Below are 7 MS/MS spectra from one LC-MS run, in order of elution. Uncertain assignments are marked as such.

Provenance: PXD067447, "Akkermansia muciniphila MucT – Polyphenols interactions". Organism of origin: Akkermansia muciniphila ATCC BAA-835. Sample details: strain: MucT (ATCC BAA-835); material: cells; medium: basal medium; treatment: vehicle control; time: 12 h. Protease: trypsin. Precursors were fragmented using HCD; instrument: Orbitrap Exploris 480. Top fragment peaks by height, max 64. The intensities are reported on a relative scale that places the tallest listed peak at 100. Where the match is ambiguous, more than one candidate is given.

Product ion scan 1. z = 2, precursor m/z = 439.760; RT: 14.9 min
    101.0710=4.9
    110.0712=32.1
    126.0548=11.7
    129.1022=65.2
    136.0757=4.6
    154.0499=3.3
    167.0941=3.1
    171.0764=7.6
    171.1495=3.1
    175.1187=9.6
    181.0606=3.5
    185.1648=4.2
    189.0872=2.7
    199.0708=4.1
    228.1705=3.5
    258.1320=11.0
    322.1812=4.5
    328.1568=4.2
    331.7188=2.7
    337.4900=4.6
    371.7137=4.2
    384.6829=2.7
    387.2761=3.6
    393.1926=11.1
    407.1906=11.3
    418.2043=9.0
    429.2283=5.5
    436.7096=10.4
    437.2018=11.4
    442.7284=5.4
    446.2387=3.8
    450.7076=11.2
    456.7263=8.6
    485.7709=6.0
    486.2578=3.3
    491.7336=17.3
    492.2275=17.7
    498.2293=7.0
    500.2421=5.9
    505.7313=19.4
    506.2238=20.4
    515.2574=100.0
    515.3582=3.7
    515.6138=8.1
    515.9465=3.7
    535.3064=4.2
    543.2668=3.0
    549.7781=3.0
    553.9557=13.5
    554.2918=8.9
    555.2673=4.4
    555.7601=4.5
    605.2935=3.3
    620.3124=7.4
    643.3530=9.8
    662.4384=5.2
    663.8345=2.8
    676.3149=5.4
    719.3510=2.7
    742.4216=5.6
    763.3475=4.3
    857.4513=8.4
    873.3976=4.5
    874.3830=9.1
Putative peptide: SEFKVIR
Estimated probability: 90%
Bonds covered: 4 of 6
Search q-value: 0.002
From protein: ATP-dependent DNA helicase RecQ (Amuc_1710, B2UMH2)
Measured neutral mass: 877.505 Da
Explained peaks: y1 at 175.1187; a2 at 189.0872; b2-H2O at 199.0708; y5++ at 331.7188; y3 at 387.2761; y4 at 515.3582; y5 at 662.4384
Looks chimeric with: QSGGRGQYGHVVIDVKPNER (5+), giving y3 at 418.2043; y4 at 515.2574; y5 at 643.3530; y6 at 742.4216; y7 at 857.4513

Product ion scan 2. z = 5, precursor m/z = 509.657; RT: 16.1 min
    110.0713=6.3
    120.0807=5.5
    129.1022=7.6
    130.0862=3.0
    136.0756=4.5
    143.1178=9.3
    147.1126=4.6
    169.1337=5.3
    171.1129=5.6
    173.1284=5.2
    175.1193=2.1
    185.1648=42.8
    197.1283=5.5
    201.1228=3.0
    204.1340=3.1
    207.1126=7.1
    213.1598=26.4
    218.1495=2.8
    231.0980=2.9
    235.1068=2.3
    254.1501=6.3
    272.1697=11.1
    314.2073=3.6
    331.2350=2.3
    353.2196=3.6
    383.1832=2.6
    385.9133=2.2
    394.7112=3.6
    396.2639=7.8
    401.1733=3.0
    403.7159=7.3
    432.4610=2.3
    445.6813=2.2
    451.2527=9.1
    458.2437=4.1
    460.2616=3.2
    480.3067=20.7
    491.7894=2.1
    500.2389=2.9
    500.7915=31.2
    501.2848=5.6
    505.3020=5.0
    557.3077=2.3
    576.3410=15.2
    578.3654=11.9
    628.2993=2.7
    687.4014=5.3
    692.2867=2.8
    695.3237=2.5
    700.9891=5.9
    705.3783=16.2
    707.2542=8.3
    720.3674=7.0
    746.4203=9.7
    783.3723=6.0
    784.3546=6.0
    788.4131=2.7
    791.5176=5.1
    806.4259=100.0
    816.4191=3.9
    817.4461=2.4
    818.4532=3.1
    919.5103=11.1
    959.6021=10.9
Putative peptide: REDLNHTGAHKLNHCMGEGLLAK
Estimated probability: 90%
Bonds covered: 10 of 22
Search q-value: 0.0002
From protein: Tryptophan synthase beta chain (trpB, B2UM74)
Measured neutral mass: 2543.249 Da
Explained peaks: immonium H at 110.0713; y1-H2O at 129.1022; y1-NH3 at 130.0862; y1 at 147.1126; y2-NH3 at 201.1228; y2 at 218.1495; y3-NH3 at 314.2073; y3 at 331.2350; b6++ at 383.1832; b3 at 401.1733; b12+++ at 458.2437; b5 at 628.2993; y7 at 687.4014; b19+++ at 700.9891; y8 at 818.4532

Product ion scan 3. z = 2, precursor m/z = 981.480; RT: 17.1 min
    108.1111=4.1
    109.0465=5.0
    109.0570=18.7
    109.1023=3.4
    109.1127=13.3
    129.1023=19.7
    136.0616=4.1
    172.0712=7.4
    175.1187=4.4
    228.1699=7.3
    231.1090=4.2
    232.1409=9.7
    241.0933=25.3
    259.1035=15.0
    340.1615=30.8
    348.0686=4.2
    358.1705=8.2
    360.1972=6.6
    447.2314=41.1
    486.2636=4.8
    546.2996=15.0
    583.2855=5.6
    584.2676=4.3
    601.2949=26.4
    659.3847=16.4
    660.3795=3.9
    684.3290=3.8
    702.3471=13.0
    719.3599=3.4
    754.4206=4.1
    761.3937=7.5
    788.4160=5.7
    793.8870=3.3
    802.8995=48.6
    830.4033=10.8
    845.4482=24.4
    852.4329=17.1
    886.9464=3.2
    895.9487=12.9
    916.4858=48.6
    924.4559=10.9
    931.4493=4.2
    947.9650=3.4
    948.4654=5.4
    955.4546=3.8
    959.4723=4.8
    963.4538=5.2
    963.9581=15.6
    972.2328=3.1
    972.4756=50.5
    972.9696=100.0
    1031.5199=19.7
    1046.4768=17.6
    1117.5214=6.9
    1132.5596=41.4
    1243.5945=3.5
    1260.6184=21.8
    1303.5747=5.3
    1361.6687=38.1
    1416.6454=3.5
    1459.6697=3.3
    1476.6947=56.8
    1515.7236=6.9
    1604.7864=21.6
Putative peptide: NGSVKDTQTDAGELVSQGR
Estimated probability: 99%
Bonds covered: 17 of 18
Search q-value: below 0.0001
From protein: Alpha-2-macroglobulin domain protein (Amuc_1565, B2ULJ9)
Measured neutral mass: 1960.945 Da
Explained peaks: b2 at 172.0712; y1 at 175.1187; internal VK at 228.1699; a3 at 231.1090; y2 at 232.1409; b3-H2O at 241.0933; b3 at 259.1035; b4-H2O at 340.1615; b4 at 358.1705; y3 at 360.1972; y4 at 447.2314; b5 at 486.2636; y5 at 546.2996; b6-H2O at 583.2855; b6-NH3 at 584.2676; b6 at 601.2949; y6 at 659.3847; b7-H2O at 684.3290; b7 at 702.3471; y15-H2O++ at 793.8870; y15++ at 802.8995; b8 at 830.4033; y8 at 845.4482; y16++ at 852.4329; y17-H2O++ at 886.9464; y17++ at 895.9487; y9 at 916.4858; y18++ at 924.4559; b9 at 931.4493; p-H2O++ at 972.4756; p-NH3++ at 972.9696; y10 at 1031.5199; b10 at 1046.4768; b11 at 1117.5214; y11 at 1132.5596; y12-NH3 at 1243.5945; y12 at 1260.6184; b13 at 1303.5747; y13 at 1361.6687; y14-NH3 at 1459.6697; y14 at 1476.6947; b15 at 1515.7236; y15 at 1604.7864

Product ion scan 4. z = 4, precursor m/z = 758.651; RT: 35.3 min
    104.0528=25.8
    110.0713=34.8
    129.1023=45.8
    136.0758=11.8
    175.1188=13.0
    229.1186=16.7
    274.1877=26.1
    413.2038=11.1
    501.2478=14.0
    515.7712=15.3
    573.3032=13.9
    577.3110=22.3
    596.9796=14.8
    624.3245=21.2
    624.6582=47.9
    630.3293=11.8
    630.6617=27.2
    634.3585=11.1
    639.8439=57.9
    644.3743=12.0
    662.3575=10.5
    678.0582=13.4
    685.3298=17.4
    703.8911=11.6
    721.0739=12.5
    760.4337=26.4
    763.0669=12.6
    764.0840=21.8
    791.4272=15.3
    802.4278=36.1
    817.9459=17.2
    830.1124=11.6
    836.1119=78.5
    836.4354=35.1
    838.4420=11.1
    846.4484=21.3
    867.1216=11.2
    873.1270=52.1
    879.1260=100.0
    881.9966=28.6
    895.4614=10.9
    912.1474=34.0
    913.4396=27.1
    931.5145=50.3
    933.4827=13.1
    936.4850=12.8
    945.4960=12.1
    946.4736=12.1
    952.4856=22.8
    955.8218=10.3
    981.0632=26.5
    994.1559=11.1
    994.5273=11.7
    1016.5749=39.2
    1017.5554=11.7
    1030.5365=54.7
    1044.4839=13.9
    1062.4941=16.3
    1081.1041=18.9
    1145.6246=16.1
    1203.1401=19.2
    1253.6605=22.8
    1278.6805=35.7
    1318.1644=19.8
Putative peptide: ARGVSLFDGLHIPESHATLPSCVSPATIR
Estimated probability: 90%
Bonds covered: 7 of 28
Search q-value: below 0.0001
From protein: Enolase C-terminal domain-containing protein (Amuc_1816, B2UN23)
Measured neutral mass: 3030.575 Da
Explained peaks: immonium H at 110.0713; y1 at 175.1188; y10++ at 515.7712; b11++ at 577.3110; b18+++ at 630.3293; y6 at 644.3743; b8 at 846.4484; y9 at 933.4827; y10 at 1030.5365

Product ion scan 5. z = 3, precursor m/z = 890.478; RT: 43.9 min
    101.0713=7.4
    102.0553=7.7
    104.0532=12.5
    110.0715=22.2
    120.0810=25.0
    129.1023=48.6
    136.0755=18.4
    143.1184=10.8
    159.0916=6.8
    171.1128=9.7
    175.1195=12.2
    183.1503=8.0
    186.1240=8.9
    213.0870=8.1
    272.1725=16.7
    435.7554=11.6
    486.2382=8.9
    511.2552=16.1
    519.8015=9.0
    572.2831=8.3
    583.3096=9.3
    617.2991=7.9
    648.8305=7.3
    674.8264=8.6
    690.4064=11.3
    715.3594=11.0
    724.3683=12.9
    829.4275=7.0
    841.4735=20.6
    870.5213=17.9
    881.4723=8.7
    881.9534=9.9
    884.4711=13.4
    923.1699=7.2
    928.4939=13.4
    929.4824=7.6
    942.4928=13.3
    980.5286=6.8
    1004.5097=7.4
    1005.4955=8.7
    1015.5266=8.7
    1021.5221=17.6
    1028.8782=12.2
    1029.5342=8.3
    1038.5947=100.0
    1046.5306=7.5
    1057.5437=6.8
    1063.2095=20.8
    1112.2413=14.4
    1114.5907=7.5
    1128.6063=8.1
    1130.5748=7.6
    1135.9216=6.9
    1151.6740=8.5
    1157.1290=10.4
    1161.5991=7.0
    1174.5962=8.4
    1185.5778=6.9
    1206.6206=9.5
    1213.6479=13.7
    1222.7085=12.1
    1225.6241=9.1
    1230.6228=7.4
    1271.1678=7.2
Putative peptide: VASGKPPYQPCGYVALPAPLSLLDGR
Estimated probability: 90%
Bonds covered: 10 of 25
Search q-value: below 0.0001
From protein: Signal peptidase I (Amuc_1465, B2UL14)
Measured neutral mass: 2668.412 Da
Explained peaks: immonium Q at 101.0713; immonium Y at 136.0755; a2 at 143.1184; b2 at 171.1128; y1 at 175.1195; y8++ at 435.7554; internal PPYQ at 486.2382; y10++ at 519.8015; b13++ at 674.8264; b14-H2O++ at 715.3594; b14++ at 724.3683; y8 at 870.5213; p-H2O+++ at 884.4711; b9 at 928.4939; y10 at 1038.5947; y11 at 1151.6740; b12 at 1185.5778; y23++ at 1206.6206; y12 at 1222.7085

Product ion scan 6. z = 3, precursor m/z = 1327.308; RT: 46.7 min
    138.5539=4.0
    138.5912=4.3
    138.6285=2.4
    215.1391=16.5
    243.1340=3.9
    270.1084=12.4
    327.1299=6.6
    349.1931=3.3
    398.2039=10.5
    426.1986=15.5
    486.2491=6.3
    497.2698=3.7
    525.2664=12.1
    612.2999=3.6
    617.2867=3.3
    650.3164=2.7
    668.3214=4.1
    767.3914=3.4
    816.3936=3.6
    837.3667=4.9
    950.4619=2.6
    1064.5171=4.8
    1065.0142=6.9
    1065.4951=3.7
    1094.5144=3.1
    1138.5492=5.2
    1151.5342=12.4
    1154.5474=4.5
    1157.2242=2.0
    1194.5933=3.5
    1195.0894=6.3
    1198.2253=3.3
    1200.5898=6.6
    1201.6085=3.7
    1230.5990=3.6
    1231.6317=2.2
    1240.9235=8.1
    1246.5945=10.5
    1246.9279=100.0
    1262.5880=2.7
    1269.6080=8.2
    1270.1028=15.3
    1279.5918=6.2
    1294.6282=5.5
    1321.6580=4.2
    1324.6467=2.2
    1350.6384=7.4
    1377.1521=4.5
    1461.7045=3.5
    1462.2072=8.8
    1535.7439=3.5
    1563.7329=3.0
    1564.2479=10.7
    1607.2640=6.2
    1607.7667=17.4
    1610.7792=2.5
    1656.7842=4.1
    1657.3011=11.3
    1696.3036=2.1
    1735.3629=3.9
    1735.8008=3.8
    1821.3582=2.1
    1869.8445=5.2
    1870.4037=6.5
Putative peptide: EIPGDGVVSGFGLVDGRPVACAASDFLAQGGSLGYMHAMK
Estimated probability: 90%
Bonds covered: 16 of 39
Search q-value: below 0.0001
From protein: Carboxyl transferase (Amuc_0201, B2UM96)
Measured neutral mass: 3978.902 Da
Explained peaks: a2 at 215.1391; b2 at 243.1340; internal PGD at 270.1084; internal PGDG at 327.1299; y3 at 349.1931; internal PGDGV at 426.1986; y4 at 486.2491; internal PGDGVV at 525.2664; y5 at 617.2867; b7-H2O at 650.3164; b7 at 668.3214; b8 at 767.3914; y7 at 837.3667; y8 at 950.4619; y10 at 1094.5144; y11 at 1151.5342; y23-NH3++ at 1154.5474; y38+++ at 1246.5945; y25++ at 1269.6080; y25++ isotope at 1270.1028; y12 at 1279.5918; y13 at 1350.6384; y29++ at 1461.7045; y29++ isotope at 1462.2072; y31++ at 1563.7329; y31++ isotope at 1564.2479; y32++ at 1607.2640; y32++ isotope at 1607.7667; y15 at 1610.7792; y33++ at 1656.7842

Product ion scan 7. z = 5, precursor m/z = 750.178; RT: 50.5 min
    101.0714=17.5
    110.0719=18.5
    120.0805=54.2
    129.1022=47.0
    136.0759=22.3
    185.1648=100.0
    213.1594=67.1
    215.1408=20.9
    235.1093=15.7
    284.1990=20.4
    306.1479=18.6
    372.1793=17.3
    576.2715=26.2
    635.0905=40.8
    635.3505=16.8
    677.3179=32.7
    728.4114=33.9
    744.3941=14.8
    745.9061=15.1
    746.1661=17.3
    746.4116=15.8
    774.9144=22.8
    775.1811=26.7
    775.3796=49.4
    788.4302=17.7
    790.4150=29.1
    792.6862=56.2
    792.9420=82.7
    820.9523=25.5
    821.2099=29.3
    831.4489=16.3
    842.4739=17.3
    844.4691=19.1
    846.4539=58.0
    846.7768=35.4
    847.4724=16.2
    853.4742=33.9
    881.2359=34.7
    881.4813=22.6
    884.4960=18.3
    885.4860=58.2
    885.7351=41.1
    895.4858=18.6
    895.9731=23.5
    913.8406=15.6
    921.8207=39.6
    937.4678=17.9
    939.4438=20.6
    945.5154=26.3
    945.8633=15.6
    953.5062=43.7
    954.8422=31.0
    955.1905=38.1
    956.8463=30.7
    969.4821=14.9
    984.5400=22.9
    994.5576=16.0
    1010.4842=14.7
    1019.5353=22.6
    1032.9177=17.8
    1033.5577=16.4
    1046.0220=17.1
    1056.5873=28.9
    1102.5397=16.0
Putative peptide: LVAYALPNVDATRPEDLGKDAIEDAVADFTANESR
Estimated probability: 60%
Measured neutral mass: 3745.854 Da
Explained peaks: immonium F at 120.0805; immonium Y at 136.0759; a2 at 185.1648; b2 at 213.1594; b3 at 284.1990; y5 at 576.2715; y6 at 677.3179; b8 at 842.4739; p++++ at 937.4678